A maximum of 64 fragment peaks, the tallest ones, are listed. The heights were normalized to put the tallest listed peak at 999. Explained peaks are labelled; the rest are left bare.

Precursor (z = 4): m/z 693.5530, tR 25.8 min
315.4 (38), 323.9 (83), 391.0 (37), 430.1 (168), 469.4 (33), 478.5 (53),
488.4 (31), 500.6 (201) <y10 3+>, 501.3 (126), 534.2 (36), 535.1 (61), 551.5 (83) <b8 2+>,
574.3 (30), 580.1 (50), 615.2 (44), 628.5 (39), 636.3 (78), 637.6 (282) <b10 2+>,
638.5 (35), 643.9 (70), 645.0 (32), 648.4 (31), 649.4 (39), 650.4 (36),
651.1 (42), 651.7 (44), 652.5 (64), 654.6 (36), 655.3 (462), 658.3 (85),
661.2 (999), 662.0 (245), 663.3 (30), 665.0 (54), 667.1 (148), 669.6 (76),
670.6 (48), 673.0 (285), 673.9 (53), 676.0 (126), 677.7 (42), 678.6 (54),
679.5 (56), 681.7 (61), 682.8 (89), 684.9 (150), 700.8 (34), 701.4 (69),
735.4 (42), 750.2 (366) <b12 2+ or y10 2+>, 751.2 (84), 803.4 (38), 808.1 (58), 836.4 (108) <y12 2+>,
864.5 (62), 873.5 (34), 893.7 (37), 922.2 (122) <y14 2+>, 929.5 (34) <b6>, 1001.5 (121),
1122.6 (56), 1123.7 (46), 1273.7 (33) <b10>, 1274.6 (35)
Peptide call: (tmt)-HSC(cam)SPMGDGDPEAM(ox)EES(ph)PRK(tmt) [very likely, 90%]
Modifications: a TMT 6/10/11-plex tag on the N-terminus, carbamidomethylation on C3, oxidation on M14, phosphorylation on S17 and a TMT 6/10/11-plex tag on K20
Formula: C103[13C]8H178N29[15N]2O43PS3
Precursor mass error: +0.9 ppm
Share of listed intensity explained: 19%
Backbone bonds with an ion: 3 of 19
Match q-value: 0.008
Protein: Ubiquitin carboxyl-terminal hydrolase 36 (USP36, Q9P275)
Location: 936-955
Species: Homo sapiens
Observed mass: 2770.183 Da

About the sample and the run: Sample species: Homo sapiens. Experimental condition: run type: fraction series; strain: Jurkat; material: cells; health: T-cell acute lymphoblastic leukemia cell line; time: 4 hours; tmt channels: vehicle (DMSO) x3, ALV1 1 µM, ALV2 1 µM; fraction: 21. The enzyme used for digestion was trypsin. Instrument: Orbitrap Fusion Lumos, CID. Low-resolution MS/MS; allow 0.5 m/z on fragment masses.